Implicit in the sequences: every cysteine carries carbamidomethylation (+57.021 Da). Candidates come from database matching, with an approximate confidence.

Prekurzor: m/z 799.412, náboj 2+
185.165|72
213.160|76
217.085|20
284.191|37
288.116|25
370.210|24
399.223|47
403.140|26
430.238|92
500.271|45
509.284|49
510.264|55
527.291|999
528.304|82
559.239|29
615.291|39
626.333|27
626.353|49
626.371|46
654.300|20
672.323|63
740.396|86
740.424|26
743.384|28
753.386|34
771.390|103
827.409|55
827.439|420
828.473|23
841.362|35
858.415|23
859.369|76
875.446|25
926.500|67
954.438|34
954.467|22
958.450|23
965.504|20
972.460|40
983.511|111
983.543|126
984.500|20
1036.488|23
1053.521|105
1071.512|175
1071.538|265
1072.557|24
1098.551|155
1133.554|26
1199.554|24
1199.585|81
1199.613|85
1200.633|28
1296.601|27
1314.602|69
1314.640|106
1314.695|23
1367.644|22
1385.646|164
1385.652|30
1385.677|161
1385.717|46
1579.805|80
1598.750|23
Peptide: LVADTDGVSNVPPGTR (99%)
Explained intensity: 69%
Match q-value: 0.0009
Precursor neutral mass: 1596.809 Da
Order not shown by the fragments: L1-V2, P13-R16
Fragment matches:
| m/z | ion |
|---|---|
| 185.165 | a2 |
| 213.160 | b2 |
| 284.191 | b3 |
| 288.116 | ADT internal |
| 399.223 | b4 |
| 430.238 | y4 |
| 500.271 | b5 |
| 509.284 | y5-H2O |
| 510.264 | y5-NH3 |
| 527.291 | y5 |
| 615.291 | b6 |
| 626.371 | y6 |
| 654.300 | b7-H2O |
| 672.323 | b7 |
| 740.396 | y7 |
| 753.386 | b8-H2O |
| 771.390 | b8 |
| 827.439 | y8 |
| 858.415 | b9 |
| 926.500 | y9 |
| 954.467 | b10-H2O |
| 965.504 | y10-H2O |
| 972.460 | b10 |
| 983.511 | y10 |
| 1053.521 | b11-H2O |
| 1071.538 | b11 |
| 1098.551 | y11 |
| 1199.613 | y12 |
| 1296.601 | y13-H2O |
| 1314.640 | y13 |
| 1367.644 | y14-H2O |
| 1385.677 | y14 |

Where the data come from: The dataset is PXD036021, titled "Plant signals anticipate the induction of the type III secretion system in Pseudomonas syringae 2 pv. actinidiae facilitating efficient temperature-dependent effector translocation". Taxonomy: Pseudomonas syringae. The proteins had been digested by trypsin. Measured on TripleTOF 5600.